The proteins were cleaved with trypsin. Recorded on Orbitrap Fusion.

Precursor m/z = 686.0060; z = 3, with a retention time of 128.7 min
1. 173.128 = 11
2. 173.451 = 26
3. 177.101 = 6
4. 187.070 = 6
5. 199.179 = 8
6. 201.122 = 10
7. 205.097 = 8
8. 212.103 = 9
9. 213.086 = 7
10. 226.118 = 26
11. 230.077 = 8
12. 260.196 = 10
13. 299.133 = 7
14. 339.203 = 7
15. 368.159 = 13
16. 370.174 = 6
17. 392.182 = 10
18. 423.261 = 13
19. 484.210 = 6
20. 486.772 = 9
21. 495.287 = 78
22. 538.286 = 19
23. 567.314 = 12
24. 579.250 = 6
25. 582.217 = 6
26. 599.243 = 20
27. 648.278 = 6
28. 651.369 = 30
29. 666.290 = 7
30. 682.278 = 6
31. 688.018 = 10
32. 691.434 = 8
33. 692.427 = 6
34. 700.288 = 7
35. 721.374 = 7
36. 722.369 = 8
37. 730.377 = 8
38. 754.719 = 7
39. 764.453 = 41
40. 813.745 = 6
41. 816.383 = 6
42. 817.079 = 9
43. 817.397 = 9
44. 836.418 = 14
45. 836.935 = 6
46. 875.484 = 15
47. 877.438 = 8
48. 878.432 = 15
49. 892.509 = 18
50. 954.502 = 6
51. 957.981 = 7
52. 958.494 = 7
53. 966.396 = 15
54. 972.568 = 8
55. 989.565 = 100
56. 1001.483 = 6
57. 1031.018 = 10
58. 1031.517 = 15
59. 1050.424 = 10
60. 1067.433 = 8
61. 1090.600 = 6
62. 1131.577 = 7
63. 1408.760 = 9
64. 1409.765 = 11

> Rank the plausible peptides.
FGYPNSANDTPQLLDYLK
Estimated probability: 99%
Not ruled out: n/a

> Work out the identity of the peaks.
177.101 → a2
205.097 → b2
212.103 → int. PN
226.118 → int. PQ
230.077 → int. ND
260.196 → y2
299.133 → int. PNS
339.203 → int. PQL
368.159 → b3
370.174 → int. PNSA
392.182 → int. LDY
423.261 → y3
486.772 → y8-NH3++
495.287 → y8++
538.286 → y4
567.314 → int. PQLLD
579.250 → b5
599.243 → int. PNSAND
648.278 → b6-H2O
651.369 → y5
666.290 → b6
730.377 → y13-H2O++
764.453 → y6
836.418 → y15-NH3++
875.484 → y7-NH3
892.509 → y7
966.396 → b9
989.565 → y8
1050.424 → b10-NH3
1067.433 → b10
1090.600 → y9

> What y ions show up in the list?
y2, y3, y4, y5, y6, y7, y8 and y9.

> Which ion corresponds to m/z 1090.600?
It is y9 at m/z 1090.600: the last 9 residues (TPQLLDYLK), charge 1+.

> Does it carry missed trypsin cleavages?
None were missed.

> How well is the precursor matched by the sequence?
We calculate m/z 686.0056, so the error is +0.6 ppm.